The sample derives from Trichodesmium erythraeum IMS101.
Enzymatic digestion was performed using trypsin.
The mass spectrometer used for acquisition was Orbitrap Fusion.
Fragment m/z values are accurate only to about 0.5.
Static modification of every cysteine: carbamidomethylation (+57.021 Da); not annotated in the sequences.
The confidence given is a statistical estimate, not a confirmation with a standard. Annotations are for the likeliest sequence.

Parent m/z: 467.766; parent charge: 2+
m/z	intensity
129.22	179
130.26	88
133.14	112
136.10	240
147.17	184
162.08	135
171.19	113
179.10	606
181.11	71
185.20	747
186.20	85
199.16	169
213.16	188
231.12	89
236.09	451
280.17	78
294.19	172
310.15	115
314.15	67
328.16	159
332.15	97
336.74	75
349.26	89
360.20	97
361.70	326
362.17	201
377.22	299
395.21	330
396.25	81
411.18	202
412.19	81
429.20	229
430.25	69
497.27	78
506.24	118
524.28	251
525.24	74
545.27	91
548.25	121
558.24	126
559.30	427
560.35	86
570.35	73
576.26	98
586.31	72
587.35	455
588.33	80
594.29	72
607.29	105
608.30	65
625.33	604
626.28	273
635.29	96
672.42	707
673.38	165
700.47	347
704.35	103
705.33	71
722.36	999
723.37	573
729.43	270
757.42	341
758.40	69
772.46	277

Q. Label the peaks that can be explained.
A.
147.17  y1 +K
294.19  y2 +F
395.21  y3 +T
524.28  y4 +E
625.33  y5 +T
722.36  y6 +P
361.70  y6²⁺
213.16  b2 +VL
310.15  b3 +P
411.18  b4 +T
377.22  y3-H2O
506.24  y4-H2O
607.29  y5-H2O
704.35  y6-H2O
185.20  a2
396.25  y3 M+1
525.24  y4 M+1
626.28  y5 M+1
723.37  y6 M+1

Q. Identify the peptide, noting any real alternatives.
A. VLPTETFK
Certainty: almost certain
Runners-up: nothing close

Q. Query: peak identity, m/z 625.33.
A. The ion y5 accounts for m/z 625.33: the last 5 residues (TETFK), charge 1+.

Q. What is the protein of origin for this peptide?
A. Peptidase-like (Tery_1974, Q113U9), residues 572 to 579 (shared; other genes: 1).